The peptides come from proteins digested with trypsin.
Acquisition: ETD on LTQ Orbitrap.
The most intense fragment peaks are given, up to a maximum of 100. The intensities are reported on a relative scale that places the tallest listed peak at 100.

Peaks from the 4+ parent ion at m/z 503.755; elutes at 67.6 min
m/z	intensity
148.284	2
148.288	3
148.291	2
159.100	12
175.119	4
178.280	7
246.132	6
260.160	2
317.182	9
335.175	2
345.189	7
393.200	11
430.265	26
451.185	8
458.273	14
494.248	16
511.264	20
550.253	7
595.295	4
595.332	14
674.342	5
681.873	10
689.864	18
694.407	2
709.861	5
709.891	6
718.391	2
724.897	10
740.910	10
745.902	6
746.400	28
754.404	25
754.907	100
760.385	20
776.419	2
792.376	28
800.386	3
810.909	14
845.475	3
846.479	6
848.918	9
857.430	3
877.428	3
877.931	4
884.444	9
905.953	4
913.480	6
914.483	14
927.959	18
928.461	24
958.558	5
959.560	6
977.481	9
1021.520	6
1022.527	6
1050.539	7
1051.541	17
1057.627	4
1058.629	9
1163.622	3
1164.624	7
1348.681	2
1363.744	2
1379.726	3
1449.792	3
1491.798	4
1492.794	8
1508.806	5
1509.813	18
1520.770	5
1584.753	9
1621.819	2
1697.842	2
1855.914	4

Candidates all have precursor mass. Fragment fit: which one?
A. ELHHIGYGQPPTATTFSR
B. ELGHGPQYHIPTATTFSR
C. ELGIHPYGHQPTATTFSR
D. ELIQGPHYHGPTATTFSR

Choice C, ELGIHPYGHQPTATTFSR. Matches among the c and z ions: 13 for A, 16 for B, 19 for C and 13 for D.

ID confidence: 99%
Peaks accounted for: z1 = 159.100, y1 = 175.119, z2 = 246.132, c2 = 260.160, c3 = 317.182, z3 = 393.200, c4 = 430.265, z4 = 494.248, c9 2+ = 511.264, z5 = 595.295, c12 2+ = 674.342, c13 2+ = 709.861, c14 2+ = 760.385, z14 2+ = 792.376, c15 2+ = 810.909, z15 2+ = 848.918, z16 2+ = 877.428, z16 2+ 13C = 877.931, c16 2+ = 884.444, c17 2+ = 927.959, c17 2+ 13C = 928.461, c9 = 1021.520, c9 13C = 1022.527, z14+H = 1584.753, z15+H = 1697.842